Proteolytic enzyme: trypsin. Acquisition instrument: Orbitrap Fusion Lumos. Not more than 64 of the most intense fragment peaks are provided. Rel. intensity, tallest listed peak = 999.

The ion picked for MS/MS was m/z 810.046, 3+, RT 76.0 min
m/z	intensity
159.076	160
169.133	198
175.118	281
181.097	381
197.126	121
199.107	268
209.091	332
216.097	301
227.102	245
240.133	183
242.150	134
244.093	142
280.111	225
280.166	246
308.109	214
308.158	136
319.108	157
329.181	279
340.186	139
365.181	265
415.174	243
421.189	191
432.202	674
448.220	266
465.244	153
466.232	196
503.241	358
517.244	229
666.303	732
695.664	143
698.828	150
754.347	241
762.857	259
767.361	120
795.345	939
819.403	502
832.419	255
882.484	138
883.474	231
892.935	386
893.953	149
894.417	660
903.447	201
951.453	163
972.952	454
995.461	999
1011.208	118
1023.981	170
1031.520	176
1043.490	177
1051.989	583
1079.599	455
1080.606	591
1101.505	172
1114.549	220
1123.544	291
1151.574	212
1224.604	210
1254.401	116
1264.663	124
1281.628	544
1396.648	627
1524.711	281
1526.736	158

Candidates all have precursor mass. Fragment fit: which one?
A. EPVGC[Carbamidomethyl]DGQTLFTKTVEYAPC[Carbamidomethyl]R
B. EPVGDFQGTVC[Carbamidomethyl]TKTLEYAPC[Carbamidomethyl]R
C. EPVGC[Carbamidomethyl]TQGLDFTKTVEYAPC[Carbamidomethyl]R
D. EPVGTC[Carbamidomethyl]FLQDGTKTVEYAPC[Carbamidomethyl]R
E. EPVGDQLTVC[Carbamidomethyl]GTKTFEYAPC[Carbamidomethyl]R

D = EPVGTC[Carbamidomethyl]FLQDGTKTVEYAPC[Carbamidomethyl]R.

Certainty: almost certain, 99%
Annotation:
  175.118 y1
  432.202 y3
  503.241 y4
  666.303 y5
  795.345 y6
  894.417 y7
  995.461 y8
  1123.544 y9
  1224.604 y10
  1281.628 y11
  1396.648 y12
  698.828 y12++
  1524.711 y13
  762.857 y13++
  819.403 y14++
  892.935 y15++
  972.952 y16++
  1051.989 y18++
  1101.505 y19++
  227.102 b2
  415.174 y3-NH3
  754.347 y13-NH3++
  209.091 b2-H2O
  308.158 b3-H2O
  365.181 b4-H2O
  466.232 b5-H2O
  199.107 a2
  159.076 internal GT
  169.133 internal PV-CO
  197.126 internal PV
  216.097 internal QD-CO
  242.150 internal LQ
  244.093 internal QD
  280.111 internal C[Carbamidomethyl]F-CO
  308.109 internal C[Carbamidomethyl]F
  319.108 internal GTC[Carbamidomethyl]
  421.189 internal C[Carbamidomethyl]FL